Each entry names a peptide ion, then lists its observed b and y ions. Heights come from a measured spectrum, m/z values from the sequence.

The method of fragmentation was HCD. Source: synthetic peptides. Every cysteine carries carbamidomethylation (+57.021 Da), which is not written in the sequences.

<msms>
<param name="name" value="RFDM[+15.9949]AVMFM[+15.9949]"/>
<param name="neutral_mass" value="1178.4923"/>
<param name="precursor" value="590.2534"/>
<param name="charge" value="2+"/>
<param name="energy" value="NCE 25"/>
<mz_values>166.053 313.122 319.142 368.676 419.204 434.196 444.162 543.231 566.239 637.276 736.345 867.385 1014.454</mz_values>
<intensity_values>33 18 3 36 4 5 35 2 8 23 100 23 12</intensity_values>
<ann>"y1" "y2" "b5++" "b6++" "b3" "b7++" "y3" "y4" "b4" "b5" "b6" "b7" "b8"</ann>
</msms>

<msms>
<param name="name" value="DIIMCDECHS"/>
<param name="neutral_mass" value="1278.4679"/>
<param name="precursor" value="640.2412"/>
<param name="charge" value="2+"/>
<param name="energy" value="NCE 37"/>
<mz_values>106.050 229.118 243.109 342.202 403.139 404.123 469.644 532.182 647.209 807.240 938.280 1051.364</mz_values>
<intensity_values>3 100 61 20 39 5 2 17 26 58 52 16</intensity_values>
<ann>"y1" "b2" "y2" "b3" "y3" "y6++" "y7++" "y4" "y5" "y6" "y7" "y8"</ann>
</msms>

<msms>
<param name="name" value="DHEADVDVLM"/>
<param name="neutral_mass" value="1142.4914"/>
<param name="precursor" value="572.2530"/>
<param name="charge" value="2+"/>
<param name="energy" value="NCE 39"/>
<mz_values>150.058 253.093 263.142 284.604 382.136 391.651 453.173 568.200 667.268 782.295 881.364 994.448</mz_values>
<intensity_values>45 46 25 1 44 1 24 42 29 100 17 1</intensity_values>
<ann>"y1" "b2" "y2" "b5++" "b3" "b7++" "b4" "b5" "b6" "b7" "b8" "b9"</ann>
</msms>

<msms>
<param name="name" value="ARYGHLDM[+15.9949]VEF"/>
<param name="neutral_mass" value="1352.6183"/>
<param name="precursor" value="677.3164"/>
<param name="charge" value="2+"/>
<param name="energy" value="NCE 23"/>
<mz_values>166.086 228.146 295.129 391.209 394.197 407.204 448.230 480.721 530.256 541.233 585.289 594.777 641.798 656.260 698.373 769.344 813.400 906.403 960.436 963.424 1059.504 1126.487 1188.547</mz_values>
<intensity_values>3 2 4 1 2 3 1 26 35 2 6 100 2 2 9 1 7 1 5 1 10 2 2</intensity_values>
<ann>"y1" "b2" "y2" "b3" "y3" "b7++" "b4" "b8++" "b9++" "y4" "b5" "b10++" "y10++" "y5" "b6" "y6" "b7" "y7" "b8" "y8" "b9" "y9" "b10"</ann>
</msms>

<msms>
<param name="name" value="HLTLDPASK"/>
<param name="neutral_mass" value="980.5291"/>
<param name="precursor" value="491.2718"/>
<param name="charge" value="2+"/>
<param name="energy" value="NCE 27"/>
<mz_values>147.113 234.145 251.150 290.658 305.182 339.184 352.198 374.703 402.235 418.219 422.742 465.282 517.262 580.309 630.346 677.362 731.393 748.399 835.431 844.477</mz_values>
<intensity_values>6 17 60 1 2 3 5 1 100 1 1 2 3 57 4 1 37 4 2 12</intensity_values>
<ann>"y1" "y2" "b2" "b5++" "y3" "b6++" "b3" "b7++" "y4" "b8++" "y8++" "b4" "y5" "b5" "y6" "b6" "y7" "b7" "b8" "y8"</ann>
</msms>

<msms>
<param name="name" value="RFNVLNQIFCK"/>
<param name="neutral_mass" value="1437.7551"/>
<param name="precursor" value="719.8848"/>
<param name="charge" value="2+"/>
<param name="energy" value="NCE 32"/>
<mz_values>147.113 307.143 315.690 372.711 436.741 454.212 493.283 517.288 567.296 568.300 630.372 744.415 809.397 872.474 922.482 985.558 1132.626 1292.657</mz_values>
<intensity_values>28 100 11 12 26 63 6 23 8 8 39 30 7 80 7 69 61 18</intensity_values>
<ann>"y1" "y2" "b5++" "b6++" "b7++" "y3" "b8++" "b4" "y4" "y9++" "b5" "b6" "y6" "b7" "y7" "b8" "b9" "b10"</ann>
</msms>

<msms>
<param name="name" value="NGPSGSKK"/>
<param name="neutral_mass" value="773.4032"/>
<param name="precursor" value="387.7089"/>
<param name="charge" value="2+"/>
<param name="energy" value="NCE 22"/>
<mz_values>147.113 172.072 269.124 275.208 302.177 330.687 356.156 362.240 419.261 500.210 506.293 603.346 628.305 660.367</mz_values>
<intensity_values>17 41 5 2 76 100 2 1 17 1 18 92 7 42</intensity_values>
<ann>"y1" "b2" "b3" "y2" "y6++" "y7++" "b4" "y3" "y4" "b6" "y5" "y6" "b7" "y7"</ann>
</msms>

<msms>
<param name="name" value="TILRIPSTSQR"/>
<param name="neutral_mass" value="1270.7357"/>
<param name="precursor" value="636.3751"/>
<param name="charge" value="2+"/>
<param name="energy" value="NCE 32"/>
<mz_values>175.119 215.139 303.178 328.223 390.210 394.717 472.767 484.324 491.257 529.309 578.289 585.851 597.408 675.342 781.493 788.426 882.541 969.573 1097.631</mz_values>
<intensity_values>69 48 4 8 4 2 6 30 4 9 6 5 19 100 5 40 10 10 17</intensity_values>
<ann>"y1" "b2" "y2" "b3" "y3" "y7++" "y8++" "b4" "y4" "y9++" "y5" "y10++" "b5" "y6" "b7" "y7" "b8" "b9" "b10"</ann>
</msms>